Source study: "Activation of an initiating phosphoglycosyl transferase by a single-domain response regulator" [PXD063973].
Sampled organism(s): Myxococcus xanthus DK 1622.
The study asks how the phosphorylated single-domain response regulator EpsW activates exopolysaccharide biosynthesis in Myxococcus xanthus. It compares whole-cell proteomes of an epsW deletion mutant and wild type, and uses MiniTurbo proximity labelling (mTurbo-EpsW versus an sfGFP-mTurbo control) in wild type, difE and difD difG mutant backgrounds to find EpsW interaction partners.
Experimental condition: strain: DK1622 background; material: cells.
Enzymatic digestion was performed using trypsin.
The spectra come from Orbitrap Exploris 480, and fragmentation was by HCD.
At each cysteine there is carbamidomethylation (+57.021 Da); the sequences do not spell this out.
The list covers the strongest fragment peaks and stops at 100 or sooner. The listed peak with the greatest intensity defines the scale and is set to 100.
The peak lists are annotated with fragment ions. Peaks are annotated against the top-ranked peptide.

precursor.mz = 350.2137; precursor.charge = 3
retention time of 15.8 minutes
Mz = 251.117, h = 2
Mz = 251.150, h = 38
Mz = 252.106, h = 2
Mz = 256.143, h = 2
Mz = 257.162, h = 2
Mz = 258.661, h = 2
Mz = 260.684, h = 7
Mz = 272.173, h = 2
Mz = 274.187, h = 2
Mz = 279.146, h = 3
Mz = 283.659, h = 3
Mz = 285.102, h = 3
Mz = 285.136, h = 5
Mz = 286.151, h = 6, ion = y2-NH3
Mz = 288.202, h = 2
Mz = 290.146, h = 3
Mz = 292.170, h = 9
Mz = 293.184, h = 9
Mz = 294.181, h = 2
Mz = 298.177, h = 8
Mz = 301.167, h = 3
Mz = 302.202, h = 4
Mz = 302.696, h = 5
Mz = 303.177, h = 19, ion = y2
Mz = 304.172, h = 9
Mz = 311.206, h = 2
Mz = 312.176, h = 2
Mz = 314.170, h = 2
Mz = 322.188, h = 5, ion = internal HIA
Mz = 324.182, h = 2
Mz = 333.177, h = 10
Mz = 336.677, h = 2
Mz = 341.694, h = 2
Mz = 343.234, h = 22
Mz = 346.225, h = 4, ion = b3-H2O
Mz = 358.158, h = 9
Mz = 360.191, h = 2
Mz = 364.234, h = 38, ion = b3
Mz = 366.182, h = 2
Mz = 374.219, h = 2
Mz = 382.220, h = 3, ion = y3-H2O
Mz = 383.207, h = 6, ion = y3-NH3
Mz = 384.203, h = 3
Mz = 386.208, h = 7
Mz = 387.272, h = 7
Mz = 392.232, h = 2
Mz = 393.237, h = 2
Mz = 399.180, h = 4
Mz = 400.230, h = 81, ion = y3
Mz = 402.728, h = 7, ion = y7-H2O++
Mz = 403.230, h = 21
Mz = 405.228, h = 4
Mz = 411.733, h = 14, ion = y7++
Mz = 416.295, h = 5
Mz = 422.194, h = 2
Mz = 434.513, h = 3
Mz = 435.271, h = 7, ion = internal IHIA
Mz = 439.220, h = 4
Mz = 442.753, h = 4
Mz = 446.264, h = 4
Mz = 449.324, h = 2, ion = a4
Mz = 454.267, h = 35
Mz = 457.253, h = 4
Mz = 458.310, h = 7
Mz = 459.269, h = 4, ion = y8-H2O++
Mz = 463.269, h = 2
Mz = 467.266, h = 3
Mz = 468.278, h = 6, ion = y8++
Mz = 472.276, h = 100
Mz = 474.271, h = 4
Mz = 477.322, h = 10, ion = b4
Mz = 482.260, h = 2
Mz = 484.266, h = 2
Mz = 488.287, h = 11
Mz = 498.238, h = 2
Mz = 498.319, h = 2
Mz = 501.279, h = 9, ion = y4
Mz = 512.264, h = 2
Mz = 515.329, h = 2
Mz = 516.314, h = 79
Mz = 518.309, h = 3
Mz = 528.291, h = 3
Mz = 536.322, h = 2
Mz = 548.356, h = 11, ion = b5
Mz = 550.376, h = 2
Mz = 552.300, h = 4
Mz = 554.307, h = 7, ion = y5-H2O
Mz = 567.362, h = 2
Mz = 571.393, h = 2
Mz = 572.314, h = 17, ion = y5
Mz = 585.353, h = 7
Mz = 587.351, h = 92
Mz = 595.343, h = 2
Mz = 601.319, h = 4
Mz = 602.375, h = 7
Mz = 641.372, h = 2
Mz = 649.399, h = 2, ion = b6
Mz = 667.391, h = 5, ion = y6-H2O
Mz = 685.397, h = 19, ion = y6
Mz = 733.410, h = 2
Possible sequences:
- IIHIATPQR [99%]
Modifications: none
Molecular formula: C47H81N15O12
Monoisotopic mass: 1047.6189 Da
Mass error: +0.3 ppm
Matched intensity: 30%
Bond coverage: 7 of 8
Source protein: Fatty acid desaturase family protein (MXAN_0317, Q1DFH6)
Residues: 237-245
Taxon: Myxococcus xanthus
Precursor neutral mass: 1047.619 Da
Residues whose order the peaks leave open: Q8-R9